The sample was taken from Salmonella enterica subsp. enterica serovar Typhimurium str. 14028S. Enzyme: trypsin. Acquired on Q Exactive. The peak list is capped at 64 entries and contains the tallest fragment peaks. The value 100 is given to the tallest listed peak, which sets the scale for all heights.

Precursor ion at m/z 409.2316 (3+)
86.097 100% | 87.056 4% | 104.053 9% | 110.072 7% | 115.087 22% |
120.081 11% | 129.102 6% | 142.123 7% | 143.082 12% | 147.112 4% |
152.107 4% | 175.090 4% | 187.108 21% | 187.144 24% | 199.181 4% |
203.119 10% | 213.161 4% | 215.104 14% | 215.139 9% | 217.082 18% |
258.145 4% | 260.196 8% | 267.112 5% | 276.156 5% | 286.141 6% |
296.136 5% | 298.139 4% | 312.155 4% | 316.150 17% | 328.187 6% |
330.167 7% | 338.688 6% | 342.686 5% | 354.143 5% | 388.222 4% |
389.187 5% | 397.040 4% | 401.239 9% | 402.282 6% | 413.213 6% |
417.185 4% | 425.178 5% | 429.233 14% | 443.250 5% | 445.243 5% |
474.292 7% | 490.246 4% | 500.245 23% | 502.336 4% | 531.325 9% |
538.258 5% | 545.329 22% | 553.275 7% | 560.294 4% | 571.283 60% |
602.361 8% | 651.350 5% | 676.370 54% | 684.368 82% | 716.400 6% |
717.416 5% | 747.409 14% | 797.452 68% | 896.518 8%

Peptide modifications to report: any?
Negative.

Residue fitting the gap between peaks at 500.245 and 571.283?
Measured gap 71.038 versus residue mass 71.037: a match to alanine (A).

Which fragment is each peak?
147.112 y1, 276.156 y2, 413.213 y3, 500.245 y4, 571.283 y5, 286.141 y5++, 684.368 y6, 342.686 y6++, 797.452 y7, 896.518 y8, 215.139 b2, 330.167 b3, 429.233 b4, 129.102 y1-H2O, 258.145 y2-H2O, 553.275 y5-H2O, 312.155 b3-H2O, 187.144 a2, 401.239 a4, 187.108 int DV-CO, 213.161 int VL, 215.104 int DV, 217.082 int TD, 296.136 int ASH, 298.139 int TDV-H2O, 316.150 int TDV, 328.187 int DVL, 354.143 int SHE, 425.178 int ASHE, 86.097 immonium L/I, 110.072 immonium H

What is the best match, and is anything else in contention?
{"LTDVLLASHEK": "very high, 99%"}
Likely co-fragmented peptide: AAMADVLK (2+), giving 143.082 b2, 260.196 y2, 474.292 y4, 545.329 y5, 676.370 y6, 747.409 y7